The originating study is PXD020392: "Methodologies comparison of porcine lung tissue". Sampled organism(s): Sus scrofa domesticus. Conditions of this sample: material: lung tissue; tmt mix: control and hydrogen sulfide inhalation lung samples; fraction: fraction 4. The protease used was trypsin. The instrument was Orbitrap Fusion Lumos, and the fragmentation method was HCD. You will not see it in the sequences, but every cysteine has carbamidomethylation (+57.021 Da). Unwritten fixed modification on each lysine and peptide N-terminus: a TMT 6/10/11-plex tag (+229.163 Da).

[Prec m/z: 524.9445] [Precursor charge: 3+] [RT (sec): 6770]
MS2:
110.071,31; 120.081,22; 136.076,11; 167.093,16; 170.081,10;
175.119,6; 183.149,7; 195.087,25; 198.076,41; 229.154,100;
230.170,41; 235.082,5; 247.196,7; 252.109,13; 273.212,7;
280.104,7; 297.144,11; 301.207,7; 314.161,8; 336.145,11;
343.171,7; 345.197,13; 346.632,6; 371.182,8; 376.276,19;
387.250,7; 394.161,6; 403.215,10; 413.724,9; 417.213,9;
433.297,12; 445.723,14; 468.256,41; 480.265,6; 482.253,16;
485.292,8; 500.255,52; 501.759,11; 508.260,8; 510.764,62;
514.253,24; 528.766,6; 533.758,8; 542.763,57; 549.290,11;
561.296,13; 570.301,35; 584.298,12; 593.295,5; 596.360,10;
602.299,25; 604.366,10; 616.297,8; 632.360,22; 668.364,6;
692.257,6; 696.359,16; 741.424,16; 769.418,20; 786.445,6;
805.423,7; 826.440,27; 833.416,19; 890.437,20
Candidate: AM[Oxidation]TFHGHGFLPL
Conf.: firm, 99%
Monoisotopic mass: 1571.8122 Da | Matched intensity: 45% | Measured neutral mass: 1571.812 Da | Termini: one end was not made by the enzyme
Matched peaks: y2+ = 229.15, b8++ = 542.76, intact tag = 230.17, H immonium = 110.07, b6-CH4SO+ = 826.44, b7++ = 514.25, b4-CH4SO+ = 632.36, F immonium = 120.08, b5-CH4SO+ = 769.42, b6+ = 890.44, b5+ = 833.42, b4+ = 696.36, b6++ = 445.72, int GHG = 252.11, b3+ = 549.29, b5++ = 417.21, b3-CH4SO+ = 485.29, b8-H2O++ = 533.76, b9++ = 616.30, b1+ = 301.21, a5+ = 805.42, a1+ = 273.21, a4+ = 668.36